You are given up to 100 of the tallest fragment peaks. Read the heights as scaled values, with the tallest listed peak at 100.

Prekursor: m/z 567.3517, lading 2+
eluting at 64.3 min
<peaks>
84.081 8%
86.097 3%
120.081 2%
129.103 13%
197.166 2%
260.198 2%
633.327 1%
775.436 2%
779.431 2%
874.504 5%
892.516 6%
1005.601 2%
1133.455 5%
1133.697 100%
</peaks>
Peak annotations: 260.198 (y2 +KI), 779.431 (y7), 892.516 (y8 +I), 1005.601 (y9 +I), 775.436 (b7), 874.504 (b8 +V), 1133.697 (precursor), 84.081 (imm(K-NH3)), 86.097 (imm(L/I)), 120.081 (imm(F))
Assignment: KIIGDTFVKI
Conf.: 99%
PTMs: none
Chemical formula: C54H92N12O14
Calculated mass: 1132.6856 Da
Mass error: +2.9 ppm
Intensity explained: 86%
Bond coverage: 5 of 9
Source protein: GMP synthase [glutamine-hydrolyzing] (GMPS, P49915)
Protein positions: 338-347
Measured neutral mass: 1132.689 Da
Order taken from the database: G4-F7, K9-I10

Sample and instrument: Species: Homo sapiens. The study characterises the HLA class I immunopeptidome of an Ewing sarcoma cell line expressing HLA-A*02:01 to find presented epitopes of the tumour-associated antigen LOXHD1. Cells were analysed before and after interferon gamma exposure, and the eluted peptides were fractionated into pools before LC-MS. Experimental condition: run type: fraction series; strain: SK-N-MC expressing HLA-A*02:01; material: cells; health: Ewing sarcoma; treatment: untreated; extract: HLA class I peptides (bb7.2 immunoprecipitation); fraction: 4. The peptides were measured without protease digestion. Acquisition was done on Orbitrap Fusion.